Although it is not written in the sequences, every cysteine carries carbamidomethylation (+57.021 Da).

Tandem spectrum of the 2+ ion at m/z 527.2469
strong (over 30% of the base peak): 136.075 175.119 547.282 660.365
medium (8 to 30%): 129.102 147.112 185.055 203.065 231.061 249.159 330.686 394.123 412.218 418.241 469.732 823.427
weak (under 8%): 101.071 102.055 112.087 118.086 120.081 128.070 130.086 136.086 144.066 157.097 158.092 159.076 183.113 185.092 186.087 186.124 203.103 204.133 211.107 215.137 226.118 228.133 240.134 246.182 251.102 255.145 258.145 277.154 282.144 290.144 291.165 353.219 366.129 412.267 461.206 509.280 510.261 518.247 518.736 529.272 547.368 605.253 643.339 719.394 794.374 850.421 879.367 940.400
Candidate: DDYIEKDR [near certain, 99%]
Calculated monoisotopic mass: 1052.4775 Da
Error: +1.7 ppm
Intensity explained: 71%
Backbone bonds with an ion: 7 of 7
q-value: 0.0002
Protein: Ribulose bisphosphate carboxylase large chain (rbcL, P06292)
Position in protein: 351-358
Taxon: Marchantia polymorpha
Explained peaks: 102.06 = imm(E) | 112.09 = imm(R-NH3) | 136.08 = imm(Y) | 158.09 = y1-NH3 | 175.12 = y1 | 203.07 = a2 | 231.06 = b2 | 240.13 = int(EK-H2O) | 249.16 = int(YI-CO) | 258.15 = int(EK) | 277.15 = int(YI) | 290.14 = y2 | 330.69 = y5^2 | 366.13 = a3 | 394.12 = b3 | 412.22 = y6^2 | 418.24 = y3 | 469.73 = y7^2 | 518.74 = p-NH3^2 | 529.27 = y4-H2O | 547.28 = y4 | 643.34 = y5-NH3 | 660.37 = y5 | 823.43 = y6 | 879.37 = b7

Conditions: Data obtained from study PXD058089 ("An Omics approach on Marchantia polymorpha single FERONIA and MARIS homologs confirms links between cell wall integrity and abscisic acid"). Taxonomy: Marchantia polymorpha. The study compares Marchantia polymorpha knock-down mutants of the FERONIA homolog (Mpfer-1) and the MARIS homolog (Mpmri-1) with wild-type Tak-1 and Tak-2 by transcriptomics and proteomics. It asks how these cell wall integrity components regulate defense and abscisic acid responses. Recorded for this sample: run type: fraction series; material: thallus with rhizoids; pooled conditions: Tak-1, Tak-2, Mpfer-1, Mpmri-1; extract: strong cation exchange fractionation; fraction: SCX fraction 5. Digestion: trypsin. Peptides were fragmented with HCD and the spectra were recorded on Q Exactive Plus.